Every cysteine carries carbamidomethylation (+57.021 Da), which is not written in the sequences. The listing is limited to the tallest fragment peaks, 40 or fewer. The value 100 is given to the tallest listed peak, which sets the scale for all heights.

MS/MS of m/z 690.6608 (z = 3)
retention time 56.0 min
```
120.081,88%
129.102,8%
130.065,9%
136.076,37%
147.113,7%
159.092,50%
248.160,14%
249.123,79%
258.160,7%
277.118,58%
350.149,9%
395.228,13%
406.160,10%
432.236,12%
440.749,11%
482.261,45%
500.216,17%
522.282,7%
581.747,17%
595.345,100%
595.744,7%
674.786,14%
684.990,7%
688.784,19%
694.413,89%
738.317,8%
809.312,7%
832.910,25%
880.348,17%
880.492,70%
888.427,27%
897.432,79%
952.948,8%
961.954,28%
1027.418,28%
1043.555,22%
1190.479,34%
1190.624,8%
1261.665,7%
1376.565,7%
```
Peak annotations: {"147.113": "y1", "248.160": "y2", "395.228": "y3", "482.261": "y4", "595.345": "y5", "694.413": "y6", "880.492": "y7", "440.749": "y7++", "1043.555": "y8", "522.282": "y8++", "1190.624": "y9", "1261.665": "y10", "832.910": "y13++", "897.432": "y14++", "961.954": "y15++", "277.118": "b2", "406.160": "b3", "809.312": "b6", "880.348": "b7", "1027.418": "b8", "1190.479": "b9", "595.744": "b9++", "1376.565": "b10", "688.784": "b10++", "738.317": "b11++", "129.102": "y1-H2O", "432.236": "y7-NH3++", "888.427": "y14-H2O++", "952.948": "y15-H2O++", "249.123": "a2", "684.990": "p-NH3+++", "350.149": "internal YW", "120.081": "imm F", "136.076": "imm Y", "159.092": "imm W"}
Sequences that fit:
  FEECDKAFYWVLSFTK - 99%
Modifications: only the fixed ones | Formula: C99H136N20O27S | Calculated monoisotopic mass: 2068.9605 Da | Precursor mass error: +0.1 ppm | Share of listed intensity explained: 94% | Precursor neutral mass: 2068.961 Da | Order not shown by the fragments: C4-K6

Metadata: Conditions of this sample: run type: standard. MS2 fragmentation method: HCD. Origin: chemical peptide synthesis.